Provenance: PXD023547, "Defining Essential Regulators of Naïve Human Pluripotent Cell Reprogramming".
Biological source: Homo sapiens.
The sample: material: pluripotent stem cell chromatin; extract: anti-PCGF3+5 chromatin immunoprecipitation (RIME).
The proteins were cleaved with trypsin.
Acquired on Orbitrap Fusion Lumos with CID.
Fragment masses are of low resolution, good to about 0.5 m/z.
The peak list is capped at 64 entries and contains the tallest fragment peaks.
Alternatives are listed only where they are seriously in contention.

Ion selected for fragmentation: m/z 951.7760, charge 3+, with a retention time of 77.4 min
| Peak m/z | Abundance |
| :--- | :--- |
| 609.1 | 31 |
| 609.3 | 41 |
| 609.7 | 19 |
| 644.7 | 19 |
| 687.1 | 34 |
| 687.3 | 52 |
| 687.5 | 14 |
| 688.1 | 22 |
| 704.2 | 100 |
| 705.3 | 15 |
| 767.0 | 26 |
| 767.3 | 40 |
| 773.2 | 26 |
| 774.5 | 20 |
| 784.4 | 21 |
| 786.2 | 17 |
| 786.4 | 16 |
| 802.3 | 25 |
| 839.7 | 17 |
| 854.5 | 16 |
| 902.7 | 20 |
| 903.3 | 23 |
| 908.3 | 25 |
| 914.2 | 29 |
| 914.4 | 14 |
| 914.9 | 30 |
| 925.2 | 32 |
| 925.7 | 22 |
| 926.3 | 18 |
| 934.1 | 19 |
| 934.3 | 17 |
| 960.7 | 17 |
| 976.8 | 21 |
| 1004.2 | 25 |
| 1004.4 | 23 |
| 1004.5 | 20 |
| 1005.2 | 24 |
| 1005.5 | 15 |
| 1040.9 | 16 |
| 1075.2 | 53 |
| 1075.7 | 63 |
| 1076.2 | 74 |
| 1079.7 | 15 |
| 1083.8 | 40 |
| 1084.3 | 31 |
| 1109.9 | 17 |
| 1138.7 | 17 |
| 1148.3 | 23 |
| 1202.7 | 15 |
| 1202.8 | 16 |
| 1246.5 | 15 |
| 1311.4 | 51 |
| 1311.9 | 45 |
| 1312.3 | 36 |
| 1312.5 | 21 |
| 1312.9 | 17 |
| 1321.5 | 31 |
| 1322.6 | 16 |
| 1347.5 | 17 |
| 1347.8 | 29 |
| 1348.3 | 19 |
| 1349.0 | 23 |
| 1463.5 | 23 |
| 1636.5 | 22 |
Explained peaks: {"704.2": "b3", "1075.7": "y19^2", "687.3": "y7", "1311.4": "b20^2", "609.3": "b6^2", "767.3": "b9^2", "1083.8": "b15^2", "925.2": "b12^2", "1321.5": "y13", "802.3": "y8", "1004.2": "y10", "1148.3": "b17^2", "1636.5": "y16", "644.7": "b7^2", "960.7": "b13^2", "1322.6": "y13+i", "705.3": "b3+i"}
Putative IDs:
#1 [+304.2071]-FHDK[+114.0317]RDAEDAMDAMDGAVLDGR (confidence 0.35)
Observed mass: 2852.306 Da